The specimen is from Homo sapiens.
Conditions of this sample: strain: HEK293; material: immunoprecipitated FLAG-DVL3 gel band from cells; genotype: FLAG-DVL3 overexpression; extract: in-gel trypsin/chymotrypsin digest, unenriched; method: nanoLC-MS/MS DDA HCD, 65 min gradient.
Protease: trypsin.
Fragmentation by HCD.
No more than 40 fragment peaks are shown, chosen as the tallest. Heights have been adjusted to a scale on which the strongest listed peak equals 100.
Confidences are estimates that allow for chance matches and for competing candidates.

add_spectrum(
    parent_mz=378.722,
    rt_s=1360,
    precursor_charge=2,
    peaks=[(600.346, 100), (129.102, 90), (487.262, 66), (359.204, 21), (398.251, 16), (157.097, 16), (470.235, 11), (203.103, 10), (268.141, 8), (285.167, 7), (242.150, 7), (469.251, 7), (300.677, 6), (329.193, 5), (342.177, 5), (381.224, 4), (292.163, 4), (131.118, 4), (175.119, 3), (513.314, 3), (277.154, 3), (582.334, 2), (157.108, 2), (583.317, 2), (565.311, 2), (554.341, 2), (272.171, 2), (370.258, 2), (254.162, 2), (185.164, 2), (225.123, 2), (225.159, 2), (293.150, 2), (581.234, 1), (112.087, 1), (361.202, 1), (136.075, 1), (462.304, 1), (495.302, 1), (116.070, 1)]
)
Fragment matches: {"y5": 600.346, "a2": 129.102, "y4": 487.262, "y3": 359.204, "internal LQR": 398.251, "b2": 157.097, "y4-NH3": 470.235, "y2": 203.103, "internal QR": 285.167, "internal LQ": 242.150, "y4-H2O": 469.251, "y5^2": 300.677, "y3-NH3": 342.177, "y5-NH3^2": 292.163, "y5-H2O": 582.334, "y5-NH3": 583.317, "b5": 554.341, "internal RP": 254.162, "imm(R-NH3)": 112.087, "internal LQRP": 495.302}
Candidate: GVLQRPS
Probability correct: 95%
Modified residues: none; Molecular formula: C32H57N11O10; Theoretical neutral mass: 755.4290 Da; Share of listed intensity explained: 88%; From protein: Segment polarity protein dishevelled homolog DVL-3 (DVL3, Q92997); Location: 35-41; Neutral mass: 755.429 Da; Peptide ends: one end was not made by the enzyme